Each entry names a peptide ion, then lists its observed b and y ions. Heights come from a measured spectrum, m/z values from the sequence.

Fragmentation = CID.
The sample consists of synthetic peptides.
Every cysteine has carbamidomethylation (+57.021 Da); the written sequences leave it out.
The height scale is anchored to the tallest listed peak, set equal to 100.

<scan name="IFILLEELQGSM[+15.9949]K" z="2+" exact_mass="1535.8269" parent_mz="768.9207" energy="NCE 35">
<mz>261.16 294.15 340.18 374.24 381.18 438.20 469.22 487.33 525.76 566.26 582.30 600.41 638.84 679.34 712.38 729.45 808.39 858.50 937.43 971.58 1050.51 1099.64 1156.66 1163.60 1243.69 1276.68 1390.73</mz>
<i>14 9 14 45 23 95 5 36 23 55 14 32 59 64 41 64 50 55 55 68 41 100 32 32 14 18 14</i>
<assignment>"b2" "y2" "y6^2" "b3" "y3" "y4" "y8^2" "b4" "y9^2" "y5" "y10^2" "b5" "y11^2" "y6" "y12^2" "b6" "y7" "b7" "y8" "b8" "y9" "b9" "b10" "y10" "b11" "y11" "b12"</assignment>
</scan>

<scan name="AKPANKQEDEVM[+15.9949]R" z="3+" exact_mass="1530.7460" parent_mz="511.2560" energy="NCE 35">
<mz>200.14 491.75 550.27 666.81</mz>
<i>4 1 2 100</i>
<assignment>"b2" "b9^2" "y4" "y11^2"</assignment>
</scan>

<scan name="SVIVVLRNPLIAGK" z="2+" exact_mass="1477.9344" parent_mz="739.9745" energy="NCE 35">
<mz>275.17 300.19 384.26 388.26 399.26 441.28 489.81 491.31 498.33 501.34 540.85 546.35 590.38 598.39 602.89 611.41 638.41 646.92 666.92 696.46 712.44 767.51 868.54 881.56 978.61 981.62 1080.69 1091.69 1179.76 1204.78 1275.81 1292.84 1332.84</mz>
<i>34 13 2 18 12 5 8 3 9 2 9 8 20 29 3 4 3 40 3 6 27 29 27 56 4 35 30 53 19 100 53 5 22</i>
<assignment>"y3" "b3" "b7^2" "y4" "b4" "b8^2" "b9^2" "y9^2" "b5" "y5" "y10^2" "b10^2" "y11^2" "y6" "b11^2" "b6" "b12^2" "y12^2" "b13^2" "y13^2" "y7" "b7" "y8" "b8" "b9" "y9" "y10" "b10" "y11" "b11" "b12" "y12" "b13"</assignment>
</scan>

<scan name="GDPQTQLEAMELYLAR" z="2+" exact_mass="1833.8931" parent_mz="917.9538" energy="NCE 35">
<mz>359.24 499.21 522.30 627.27 635.39 740.36 764.43 783.40 831.93 869.40 889.44 895.47 940.44 966.51 1071.48 1095.55 1200.52 1208.63 1313.60 1336.69 1437.74 1476.67 1589.75 1660.79</mz>
<i>9 5 12 6 8 15 13 1 100 14 3 17 8 19 9 22 6 22 11 10 8 10 5 4</i>
<assignment>"y3" "b5" "y4" "b6" "y5" "b7" "y6" "y13^2" "y14^2" "b8" "y15^2" "y7" "b9" "y8" "b10" "y9" "b11" "y10" "b12" "y11" "y12" "b13" "b14" "b15"</assignment>
</scan>

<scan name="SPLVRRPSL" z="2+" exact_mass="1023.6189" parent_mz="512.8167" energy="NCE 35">
<mz>185.09 219.13 298.18 316.19 355.23 364.23 397.24 403.75 420.77 447.27 469.30 472.29 553.35 628.39 709.45 727.46</mz>
<i>15 4 22 18 42 10 10 4 9 100 16 27 13 3 16 3</i>
<assignment>"b2" "y2" "b3" "y3" "b6^2" "y6^2" "b4" "b7^2" "y7^2" "b8^2" "y8^2" "y4" "b5" "y5" "b6" "y6"</assignment>
</scan>

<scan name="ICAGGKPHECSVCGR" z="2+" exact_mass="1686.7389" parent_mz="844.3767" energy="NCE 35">
<mz>274.12 345.16 392.17 402.18 459.20 491.24 502.71 551.23 578.27 587.30 615.28 643.79 672.30 684.35 707.82 738.30 787.83 821.41 867.34 950.45 1004.40 1101.46 1110.48 1229.55 1286.57 1296.58 1343.59 1414.63</mz>
<i>2 2 2 1 3 2 1 3 4 7 1 2 6 2 13 10 10 4 7 5 6 100 1 2 2 2 3 4</i>
<assignment>"b2" "b3" "y3" "b4" "b5" "y4" "y8^2" "y9^2" "y5" "b6" "y10^2" "y11^2" "y12^2" "b7" "y13^2" "y6" "y14^2" "b8" "y7" "b9" "y8" "y9" "b10" "y10" "y11" "b12" "y12" "y13"</assignment>
</scan>

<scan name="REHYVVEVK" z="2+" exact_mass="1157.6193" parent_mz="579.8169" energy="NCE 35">
<mz>237.65 246.18 293.64 343.17 375.22 392.71 423.21 457.23 474.29 501.77 506.76 573.36 586.27 685.34 736.42 784.41 873.48 913.45 1002.53 1012.52</mz>
<i>3 50 2 10 3 12 3 69 7 2 22 17 3 17 2 21 3 100 5 33</i>
<assignment>"y4^2" "y2" "b4^2" "b5^2" "y3" "b6^2" "b3" "b7^2" "y4" "y8^2" "b8^2" "y5" "b4" "b5" "y6" "b6" "y7" "b7" "y8" "b8"</assignment>
</scan>